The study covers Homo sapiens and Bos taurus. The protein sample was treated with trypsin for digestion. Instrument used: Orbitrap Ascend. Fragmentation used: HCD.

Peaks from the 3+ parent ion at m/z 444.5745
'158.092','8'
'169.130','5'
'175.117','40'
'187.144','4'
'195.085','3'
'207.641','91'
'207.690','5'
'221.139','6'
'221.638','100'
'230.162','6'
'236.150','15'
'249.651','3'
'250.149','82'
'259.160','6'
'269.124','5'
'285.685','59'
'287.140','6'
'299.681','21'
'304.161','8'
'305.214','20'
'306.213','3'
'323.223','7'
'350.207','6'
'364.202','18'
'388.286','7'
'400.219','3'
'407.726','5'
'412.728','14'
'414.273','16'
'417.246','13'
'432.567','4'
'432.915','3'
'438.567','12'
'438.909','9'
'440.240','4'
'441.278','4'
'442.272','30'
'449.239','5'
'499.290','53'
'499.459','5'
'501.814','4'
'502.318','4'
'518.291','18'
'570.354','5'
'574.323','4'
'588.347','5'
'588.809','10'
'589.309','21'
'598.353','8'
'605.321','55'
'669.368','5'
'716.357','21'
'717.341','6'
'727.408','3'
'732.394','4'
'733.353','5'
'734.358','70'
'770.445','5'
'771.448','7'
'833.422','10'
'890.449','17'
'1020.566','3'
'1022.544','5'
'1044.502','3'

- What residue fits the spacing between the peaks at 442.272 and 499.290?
  The separation is 57.018, consistent with glycine (G) at residue mass 57.021.

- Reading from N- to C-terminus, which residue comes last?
  Arginine (R).

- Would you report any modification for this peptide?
  Yes (a TMTpro tag on the N-terminus).

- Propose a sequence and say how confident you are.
  [TMTpro]-HGVESTLER
Posterior probability: 99%
Competing matches: none

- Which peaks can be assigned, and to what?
  158.092 -> y1-NH3+, 175.117 -> y1+, 221.638 -> b1++, 250.149 -> b2++, 287.140 -> y2-NH3+, 299.681 -> b3++, 304.161 -> y2+, 305.214 -> cleaved tag, 364.202 -> b4++, 400.219 -> y3-NH3+, 407.726 -> b5++, 414.273 -> a1+, 417.246 -> y3+, 438.567 -> precursor-H2O+++, 438.909 -> precursor-NH3+++, 442.272 -> b1+, 449.239 -> b6-H2O++, 499.290 -> b2+, 518.291 -> y4+, 570.354 -> a3+, 598.353 -> b3+, 605.321 -> y5+, 716.357 -> y6-H2O+, 717.341 -> y6-NH3+, 727.408 -> b4+, 734.358 -> y6+, 833.422 -> y7+, 890.449 -> y8+